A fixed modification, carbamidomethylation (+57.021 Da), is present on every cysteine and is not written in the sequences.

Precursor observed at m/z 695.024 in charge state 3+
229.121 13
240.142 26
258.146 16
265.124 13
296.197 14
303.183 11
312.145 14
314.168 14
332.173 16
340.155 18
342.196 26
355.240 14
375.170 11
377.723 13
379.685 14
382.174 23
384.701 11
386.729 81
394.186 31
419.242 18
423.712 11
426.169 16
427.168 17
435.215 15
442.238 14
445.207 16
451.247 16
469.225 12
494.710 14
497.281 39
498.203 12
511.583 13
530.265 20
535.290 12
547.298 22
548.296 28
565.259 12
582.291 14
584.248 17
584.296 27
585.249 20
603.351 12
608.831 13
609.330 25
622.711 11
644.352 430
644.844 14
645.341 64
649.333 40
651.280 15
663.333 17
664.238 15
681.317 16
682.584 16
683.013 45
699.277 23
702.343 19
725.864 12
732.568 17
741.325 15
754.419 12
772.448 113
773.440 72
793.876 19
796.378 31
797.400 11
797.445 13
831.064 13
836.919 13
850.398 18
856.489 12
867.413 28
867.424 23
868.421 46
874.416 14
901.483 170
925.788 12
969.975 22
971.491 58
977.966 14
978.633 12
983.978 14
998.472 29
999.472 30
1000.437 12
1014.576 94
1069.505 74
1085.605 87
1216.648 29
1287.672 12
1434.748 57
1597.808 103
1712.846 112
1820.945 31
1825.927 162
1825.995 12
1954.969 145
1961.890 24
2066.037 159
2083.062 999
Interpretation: KELDYFAMALEKPQRPF, probability 99%
Mods: none | Matched intensity: 67% | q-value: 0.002 | Neutral mass: 2082.050 Da | Cleavage: one end was not made by the enzyme
Marked peaks: 419.242 y3, 547.298 y4, 644.352 y5, 772.448 y6, 386.729 y6²⁺, 901.483 y7, 451.247 y7²⁺, 1014.576 y8, 1085.605 y9, 1216.648 y10, 608.831 y10²⁺, 1287.672 y11, 1434.748 y12, 1597.808 y13, 1712.846 y14, 1825.927 y15, 1954.969 y16, 258.146 b2, 796.378 b6, 867.424 b7, 998.472 b8, 1069.505 b9, 1820.945 b15, 530.265 y4-NH3, 314.168 y5-NH3²⁺, 442.238 y7-H2O²⁺, 469.225 b4-NH3, 850.398 b7-NH3, 2083.062 parent, 382.174 int(YFA), 999.472 b8+i

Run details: Washes in PBS with protease inhibitors; SDS lysis, TCEP reduction, chloroacetamide alkylation, S-Trap trypsin digestion; nano-LC on Aurora C18 column, 70-min gradient; timsTOF Pro positive-mode DDA-PASEF. Recorded for this sample: extract: PBS wash with protease inhibitors. The proteins underwent trypsin digestion. The peptides were measured on timsTOF Pro.